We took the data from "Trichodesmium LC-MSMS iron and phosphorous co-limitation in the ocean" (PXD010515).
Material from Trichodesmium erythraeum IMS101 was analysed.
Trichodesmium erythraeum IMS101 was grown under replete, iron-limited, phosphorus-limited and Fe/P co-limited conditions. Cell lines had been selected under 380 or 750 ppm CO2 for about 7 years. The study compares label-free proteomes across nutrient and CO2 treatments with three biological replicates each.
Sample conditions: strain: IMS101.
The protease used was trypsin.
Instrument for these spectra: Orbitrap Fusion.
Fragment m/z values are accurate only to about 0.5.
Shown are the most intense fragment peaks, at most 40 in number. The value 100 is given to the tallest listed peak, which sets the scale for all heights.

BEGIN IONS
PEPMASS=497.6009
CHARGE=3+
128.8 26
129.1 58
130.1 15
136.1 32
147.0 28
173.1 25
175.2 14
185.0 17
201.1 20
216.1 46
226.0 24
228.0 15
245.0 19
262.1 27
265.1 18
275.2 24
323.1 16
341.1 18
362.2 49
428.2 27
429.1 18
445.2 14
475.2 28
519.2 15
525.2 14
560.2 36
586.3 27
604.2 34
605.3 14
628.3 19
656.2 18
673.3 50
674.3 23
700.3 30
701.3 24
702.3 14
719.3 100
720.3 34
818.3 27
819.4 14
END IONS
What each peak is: 129.1 [y1-H2O]; 147.0 [y1]; 216.1 [b4 2+]; 228.0 [b2-H2O]; 275.2 [y2]; 362.2 [y3]; 475.2 [y4]; 560.2 [b5]; 604.2 [y5]; 605.3 [y5 13C]; 673.3 [b6]; 674.3 [b6 13C]; 719.3 [y6]; 720.3 [y6 13C]; 818.3 [y7]; 819.4 [y7 13C]
Top candidate: MNKGELVDEISKK
Confidence in the match: 0.99
PTMs: none
Formula: C63H111N17O22S
Precursor error: -0.1 ppm
Backbone bonds with an ion: 9 of 12
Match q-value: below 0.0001
From protein: Bacterial nucleoid protein Hbs (Tery_1610, Q115D5)
Precursor neutral mass: 1489.781 Da
Order not shown by the fragments: M1-G4